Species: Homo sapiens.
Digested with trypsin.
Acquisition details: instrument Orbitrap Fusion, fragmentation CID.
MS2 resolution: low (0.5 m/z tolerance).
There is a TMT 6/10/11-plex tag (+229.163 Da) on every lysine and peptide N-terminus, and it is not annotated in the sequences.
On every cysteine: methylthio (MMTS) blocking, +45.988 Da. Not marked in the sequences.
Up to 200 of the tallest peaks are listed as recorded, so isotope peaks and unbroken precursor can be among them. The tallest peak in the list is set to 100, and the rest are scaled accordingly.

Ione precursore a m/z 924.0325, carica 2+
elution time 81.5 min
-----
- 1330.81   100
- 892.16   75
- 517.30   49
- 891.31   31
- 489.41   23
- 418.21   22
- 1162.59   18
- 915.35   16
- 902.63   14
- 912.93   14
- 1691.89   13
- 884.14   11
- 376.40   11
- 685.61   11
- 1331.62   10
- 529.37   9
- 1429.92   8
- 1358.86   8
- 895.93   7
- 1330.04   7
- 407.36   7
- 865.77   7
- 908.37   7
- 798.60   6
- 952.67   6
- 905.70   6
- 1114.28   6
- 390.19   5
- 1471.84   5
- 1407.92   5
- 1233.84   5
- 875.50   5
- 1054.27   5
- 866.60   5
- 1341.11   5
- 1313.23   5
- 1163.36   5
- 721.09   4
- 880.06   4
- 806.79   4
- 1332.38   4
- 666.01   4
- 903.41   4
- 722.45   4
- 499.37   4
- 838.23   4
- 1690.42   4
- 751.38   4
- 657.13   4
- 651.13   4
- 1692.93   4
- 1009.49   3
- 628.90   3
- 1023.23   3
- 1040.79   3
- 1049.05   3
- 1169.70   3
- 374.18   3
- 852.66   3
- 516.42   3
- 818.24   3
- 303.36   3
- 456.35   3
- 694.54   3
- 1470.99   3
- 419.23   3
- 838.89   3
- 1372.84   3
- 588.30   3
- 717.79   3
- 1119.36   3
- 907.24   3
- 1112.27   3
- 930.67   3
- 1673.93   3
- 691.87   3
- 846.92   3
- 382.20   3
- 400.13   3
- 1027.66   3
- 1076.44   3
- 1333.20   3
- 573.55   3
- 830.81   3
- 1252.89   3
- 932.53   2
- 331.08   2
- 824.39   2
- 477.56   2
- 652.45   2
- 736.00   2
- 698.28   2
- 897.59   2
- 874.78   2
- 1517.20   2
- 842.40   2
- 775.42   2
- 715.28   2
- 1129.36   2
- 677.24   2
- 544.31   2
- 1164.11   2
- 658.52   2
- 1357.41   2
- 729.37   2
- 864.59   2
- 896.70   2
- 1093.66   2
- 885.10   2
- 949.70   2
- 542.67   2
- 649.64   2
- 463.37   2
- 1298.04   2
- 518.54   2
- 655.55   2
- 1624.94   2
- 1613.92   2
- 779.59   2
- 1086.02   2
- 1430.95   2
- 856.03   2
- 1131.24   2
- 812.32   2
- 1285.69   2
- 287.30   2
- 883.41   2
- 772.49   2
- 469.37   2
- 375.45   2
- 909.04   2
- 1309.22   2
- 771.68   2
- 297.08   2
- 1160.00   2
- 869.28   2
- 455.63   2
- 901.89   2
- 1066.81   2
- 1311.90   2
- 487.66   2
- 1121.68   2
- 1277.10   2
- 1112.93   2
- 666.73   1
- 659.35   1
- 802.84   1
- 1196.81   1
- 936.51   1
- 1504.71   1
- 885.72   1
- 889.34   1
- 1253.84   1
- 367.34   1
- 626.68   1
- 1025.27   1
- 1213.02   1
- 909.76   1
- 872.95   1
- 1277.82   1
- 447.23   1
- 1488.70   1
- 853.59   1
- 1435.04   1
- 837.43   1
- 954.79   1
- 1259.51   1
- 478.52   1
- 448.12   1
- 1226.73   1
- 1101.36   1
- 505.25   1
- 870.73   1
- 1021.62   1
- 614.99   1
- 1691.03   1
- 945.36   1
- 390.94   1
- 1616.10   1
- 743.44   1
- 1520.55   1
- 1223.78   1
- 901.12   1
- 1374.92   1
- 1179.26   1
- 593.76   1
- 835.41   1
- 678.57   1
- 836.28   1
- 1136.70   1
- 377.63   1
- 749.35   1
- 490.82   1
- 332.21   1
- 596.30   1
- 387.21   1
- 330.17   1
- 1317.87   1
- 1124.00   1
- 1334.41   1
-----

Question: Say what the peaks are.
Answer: 376.40: y1 | 952.67: y6 | 1162.59: y8 | 1233.84: y9 | 1330.81: y10 | 1429.92: y11 | 418.21: b2 | 517.30: b3 | 685.61: b5 | 1358.86: b11 | 1471.84: b12 | 499.37: b3-H2O | 303.36: a1 | 489.41: y2 or a3 | 915.35: prec-H2O^2 | 419.23: b2 isotope | 1331.62: y10 isotope | 1430.95: y11 isotope

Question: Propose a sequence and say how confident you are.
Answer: TSVPAPLNSCLLK
Est. probability: 0.99
Also possible: none

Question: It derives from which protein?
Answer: General transcription factor 3C polypeptide 4 (GTF3C4, Q9UKN8), residues 107 to 119.